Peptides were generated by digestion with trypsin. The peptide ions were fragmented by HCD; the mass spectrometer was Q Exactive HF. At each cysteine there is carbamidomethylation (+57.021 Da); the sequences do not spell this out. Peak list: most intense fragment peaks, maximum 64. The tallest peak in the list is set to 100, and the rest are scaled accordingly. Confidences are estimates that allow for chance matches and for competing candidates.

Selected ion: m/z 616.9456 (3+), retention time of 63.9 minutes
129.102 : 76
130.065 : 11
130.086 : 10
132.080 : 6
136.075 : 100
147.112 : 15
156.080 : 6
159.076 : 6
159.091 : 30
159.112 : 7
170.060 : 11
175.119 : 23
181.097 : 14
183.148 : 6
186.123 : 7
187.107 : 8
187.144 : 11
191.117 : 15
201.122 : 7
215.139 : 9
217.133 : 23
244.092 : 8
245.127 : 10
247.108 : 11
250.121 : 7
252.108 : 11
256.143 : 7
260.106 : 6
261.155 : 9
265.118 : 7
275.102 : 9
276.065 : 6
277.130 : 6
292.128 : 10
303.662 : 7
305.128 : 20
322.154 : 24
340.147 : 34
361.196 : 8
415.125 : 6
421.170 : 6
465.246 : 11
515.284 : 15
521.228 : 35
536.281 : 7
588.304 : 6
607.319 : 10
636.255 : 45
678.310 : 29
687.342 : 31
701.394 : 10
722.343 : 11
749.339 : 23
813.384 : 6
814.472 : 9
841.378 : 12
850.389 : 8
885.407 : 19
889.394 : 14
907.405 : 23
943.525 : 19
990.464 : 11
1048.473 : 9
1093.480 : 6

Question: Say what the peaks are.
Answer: 175.119 = y1 +R | 361.196 = y2 +W | 521.228 = y3 +C | 636.255 = y4 +D | 749.339 = y5 +L | 850.389 = y6 +T | 907.405 = y7 +G | 186.123 = b2 +KG | 515.284 = b5 +TDI | 678.310 = b6 +M(+31.99) | 841.378 = b7 +Y | 889.394 = y7-H2O | 813.384 = a7 | 136.075 = imm Y | 159.091 = imm W

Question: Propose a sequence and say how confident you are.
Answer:
1. KGTDIM(+31.99)YTGTLDCWR [good]